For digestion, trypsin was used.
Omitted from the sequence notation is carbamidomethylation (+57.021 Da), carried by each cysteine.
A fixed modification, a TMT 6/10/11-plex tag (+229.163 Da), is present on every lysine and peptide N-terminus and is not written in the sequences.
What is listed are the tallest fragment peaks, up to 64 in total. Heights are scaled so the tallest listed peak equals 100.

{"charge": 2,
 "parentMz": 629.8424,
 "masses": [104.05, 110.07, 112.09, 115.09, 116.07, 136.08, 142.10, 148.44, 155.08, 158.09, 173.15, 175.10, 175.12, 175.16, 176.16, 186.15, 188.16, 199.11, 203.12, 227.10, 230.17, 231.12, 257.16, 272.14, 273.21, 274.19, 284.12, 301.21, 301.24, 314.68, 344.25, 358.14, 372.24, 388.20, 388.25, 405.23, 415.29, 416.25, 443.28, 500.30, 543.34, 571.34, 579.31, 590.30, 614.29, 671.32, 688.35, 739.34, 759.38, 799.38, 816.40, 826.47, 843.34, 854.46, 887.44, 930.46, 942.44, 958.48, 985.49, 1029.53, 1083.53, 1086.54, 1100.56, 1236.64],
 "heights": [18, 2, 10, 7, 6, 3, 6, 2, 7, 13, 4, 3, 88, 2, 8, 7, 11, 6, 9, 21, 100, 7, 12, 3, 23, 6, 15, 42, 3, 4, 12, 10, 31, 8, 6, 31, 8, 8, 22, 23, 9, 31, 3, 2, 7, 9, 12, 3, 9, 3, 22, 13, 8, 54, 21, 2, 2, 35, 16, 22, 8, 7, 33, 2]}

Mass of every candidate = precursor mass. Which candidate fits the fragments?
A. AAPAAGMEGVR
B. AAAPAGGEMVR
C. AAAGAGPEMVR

It is C, AAAGAGPEMVR.

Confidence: near certain
Marked peaks: 104.05 immonium M, 112.09 immonium R-NH3, 155.08 GP internal, 158.09 y1-NH3, 175.12 y1, 199.11 PE-CO internal, 203.12 MV-CO internal, 227.10 PE internal, 230.17 tag ion, 231.12 MV internal, 257.16 y2-NH3, 273.21 a1, 274.19 y2, 284.12 GPE internal, 301.21 b1, 344.25 a2, 358.14 PEM internal, 372.24 b2, 388.20 y3-NH3, 405.23 y3, 415.29 a3, 443.28 b3, 500.30 b4, 543.34 a5, 571.34 b5, 614.29 y5-NH3, 671.32 y6-NH3, 688.35 y6, 759.38 y7, 799.38 y8-NH3, 816.40 y8, 854.46 b8, 887.44 y9, 958.48 y10, 985.49 b9